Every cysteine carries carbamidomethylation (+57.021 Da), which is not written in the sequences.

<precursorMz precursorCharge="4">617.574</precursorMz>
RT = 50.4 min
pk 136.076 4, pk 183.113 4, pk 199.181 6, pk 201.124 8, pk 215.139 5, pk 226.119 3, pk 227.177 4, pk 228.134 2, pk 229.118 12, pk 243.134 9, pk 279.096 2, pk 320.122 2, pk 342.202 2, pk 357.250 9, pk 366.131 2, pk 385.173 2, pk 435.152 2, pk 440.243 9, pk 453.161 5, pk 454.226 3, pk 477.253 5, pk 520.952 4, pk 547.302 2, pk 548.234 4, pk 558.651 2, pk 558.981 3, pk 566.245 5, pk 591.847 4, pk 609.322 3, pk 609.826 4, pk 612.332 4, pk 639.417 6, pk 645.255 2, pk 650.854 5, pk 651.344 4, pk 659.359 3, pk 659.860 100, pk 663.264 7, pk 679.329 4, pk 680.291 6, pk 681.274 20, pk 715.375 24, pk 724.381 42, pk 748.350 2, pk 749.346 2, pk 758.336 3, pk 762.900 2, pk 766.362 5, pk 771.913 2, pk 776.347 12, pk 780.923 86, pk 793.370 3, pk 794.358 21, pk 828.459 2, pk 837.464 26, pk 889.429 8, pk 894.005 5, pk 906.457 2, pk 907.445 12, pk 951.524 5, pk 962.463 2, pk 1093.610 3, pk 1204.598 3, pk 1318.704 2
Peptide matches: {"LN(+0.98)SSYDLLIEPQSHETPGKPLK": "90%"}
Share of listed intensity explained: 88%; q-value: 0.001; From protein: Pre-mRNA-splicing factor ATP-dependent RNA helicase-like protein cdc28 (cdc28, Q10752); Residues: 93-114; Protein's organism: Schizosaccharomyces pombe; Neutral mass: 2466.267 Da; Stretches of unproven order: L1-N2, S3-Y5, P11-Q12, S13-T16, P17-K19, P20-K22
Marked peaks: immonium Y = 136.076, int LL-CO = 199.181, a2 = 201.124, int IE-CO = 215.139, int PQ = 226.119, int LL = 227.177, b2 = 229.118, int IE = 243.134, int YD = 279.096, int DLL = 342.202, y3 = 357.250, int SYD = 366.131, b4-H2O = 385.173, y12^3 = 440.243, int N(+0.98)SSY = 453.161, y14^3 = 520.952, y10^2 = 547.302, b5-H2O = 548.234, y15^3 = 558.651, y15^3 M+1 = 558.981, b5 = 566.245, y6 = 639.417, y12-H2O^2 = 650.854, y12-NH3^2 = 651.344, y12^2 = 659.860, b6-H2O = 663.264, b6 = 681.274, y13-H2O^2 = 715.375, y13^2 = 724.381, a7 = 766.362, y14-H2O^2 = 771.913, b7-H2O = 776.347, y14^2 = 780.923, b7 = 794.358, y15-H2O^2 = 828.459, y15^2 = 837.464, b8-H2O = 889.429, y16^2 = 894.005, b8 = 907.445, y17^2 = 951.524, y10 = 1093.610, y12 = 1318.704

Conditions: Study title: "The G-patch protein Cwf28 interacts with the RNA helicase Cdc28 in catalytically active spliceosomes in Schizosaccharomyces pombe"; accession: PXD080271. The sample was taken from Schizosaccharomyces pombe. Proteins were subjected to digestion with trypsin. Fragmentation by HCD; spectra measured on LTQ Orbitrap Elite.